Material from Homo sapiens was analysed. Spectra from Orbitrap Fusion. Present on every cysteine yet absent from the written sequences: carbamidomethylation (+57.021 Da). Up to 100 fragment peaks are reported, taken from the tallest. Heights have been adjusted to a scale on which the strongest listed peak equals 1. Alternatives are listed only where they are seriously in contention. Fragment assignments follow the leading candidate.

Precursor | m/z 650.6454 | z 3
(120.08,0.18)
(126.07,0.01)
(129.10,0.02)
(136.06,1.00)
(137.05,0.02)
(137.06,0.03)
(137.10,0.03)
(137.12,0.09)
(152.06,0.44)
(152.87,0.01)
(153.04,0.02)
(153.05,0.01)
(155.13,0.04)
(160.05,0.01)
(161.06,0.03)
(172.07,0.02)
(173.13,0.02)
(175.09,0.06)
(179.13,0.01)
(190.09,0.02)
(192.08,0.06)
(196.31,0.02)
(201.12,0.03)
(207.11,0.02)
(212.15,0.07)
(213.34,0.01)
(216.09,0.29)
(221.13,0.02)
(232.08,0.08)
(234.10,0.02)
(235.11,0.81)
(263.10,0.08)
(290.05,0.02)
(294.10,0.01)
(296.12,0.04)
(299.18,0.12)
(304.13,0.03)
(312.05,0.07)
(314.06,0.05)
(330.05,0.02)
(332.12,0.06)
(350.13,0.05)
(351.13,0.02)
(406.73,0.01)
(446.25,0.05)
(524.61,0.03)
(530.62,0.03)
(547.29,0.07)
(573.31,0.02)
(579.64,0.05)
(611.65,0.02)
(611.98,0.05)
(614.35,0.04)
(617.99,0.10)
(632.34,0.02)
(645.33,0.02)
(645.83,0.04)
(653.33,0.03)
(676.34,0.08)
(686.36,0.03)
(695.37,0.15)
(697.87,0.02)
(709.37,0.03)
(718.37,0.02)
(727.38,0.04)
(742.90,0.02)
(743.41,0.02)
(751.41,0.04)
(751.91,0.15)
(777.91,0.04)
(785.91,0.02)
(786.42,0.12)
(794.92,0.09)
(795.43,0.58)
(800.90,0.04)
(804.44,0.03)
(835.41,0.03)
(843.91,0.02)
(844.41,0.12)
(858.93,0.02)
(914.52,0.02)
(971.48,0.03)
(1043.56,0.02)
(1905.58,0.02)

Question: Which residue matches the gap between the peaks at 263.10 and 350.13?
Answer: The observed gap, 87.03, agrees with the residue mass of serine (S), 87.03.

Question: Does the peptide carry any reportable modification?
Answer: Yes. Present: a heavy SILAC label on R6, phosphorylation on S9, a heavy SILAC label on K10 and a heavy SILAC label on K16.

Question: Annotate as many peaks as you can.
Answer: 120.08 F immonium; 137.12 y1-H2O+; 155.13 y1+; 173.13 int(SL-CO); 201.12 int(SL); 212.15 y2+; 235.11 a2+; 263.10 b2+; 299.18 y3+; 332.12 b3-H2O+; 350.13 b3+; 351.13 b3+ isotope; 406.73 y7++; 446.25 y4+; 547.29 y5+; 617.99 precursor-H3PO4+++; 645.83 y11-H3PO4++; 653.33 b11-H3PO4++; 676.34 y6+; 695.37 y12-H3PO4++; 751.91 y13-H3PO4++; 795.43 y7-NH3+; 800.90 y13++; 835.41 y14-H2O++; 844.41 y14++; 971.48 b8+

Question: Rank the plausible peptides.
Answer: DFSLVR(+10)ENS(ph)K(+8)ETFSGK(+8) (prob. 99%)